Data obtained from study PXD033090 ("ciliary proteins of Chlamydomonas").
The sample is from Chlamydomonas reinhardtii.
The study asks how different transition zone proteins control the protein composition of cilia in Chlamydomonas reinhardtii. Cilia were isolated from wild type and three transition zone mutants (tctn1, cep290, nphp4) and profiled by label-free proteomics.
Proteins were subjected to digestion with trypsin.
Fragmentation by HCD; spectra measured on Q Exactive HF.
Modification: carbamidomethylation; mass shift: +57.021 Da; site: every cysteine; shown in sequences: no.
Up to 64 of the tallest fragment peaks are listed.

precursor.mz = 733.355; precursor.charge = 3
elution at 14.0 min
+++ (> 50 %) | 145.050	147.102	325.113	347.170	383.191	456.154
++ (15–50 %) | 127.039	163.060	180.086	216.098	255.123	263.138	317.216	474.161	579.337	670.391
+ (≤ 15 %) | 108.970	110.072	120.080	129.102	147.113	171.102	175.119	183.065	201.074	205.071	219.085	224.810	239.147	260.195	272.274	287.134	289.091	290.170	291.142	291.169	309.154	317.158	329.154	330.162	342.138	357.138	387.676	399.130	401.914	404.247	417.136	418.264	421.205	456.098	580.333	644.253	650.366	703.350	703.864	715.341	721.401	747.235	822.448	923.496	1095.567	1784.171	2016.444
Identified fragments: imm(H) (110.07), y1 (175.12), b2 (216.10), b3 (287.13), y5²⁺ (290.17), b4-NH3 (357.14), y5 (579.34), y6 (650.37), y7 (721.40), y8 (822.45), y9 (923.50)
First choice: TNASGQNSASGGATATTAAPGHLR
Estimated probability: 0.90
Molecular formula: C87H144N32O35 | Monoisotopic mass: 2197.0472 Da | Share of listed intensity explained: 14% | Bonds covered: 8 of 23 | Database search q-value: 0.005 | Measured neutral mass: 2197.043 Da | Order not fixed by the main ion series: T1-N2, S4-A15, P20-L23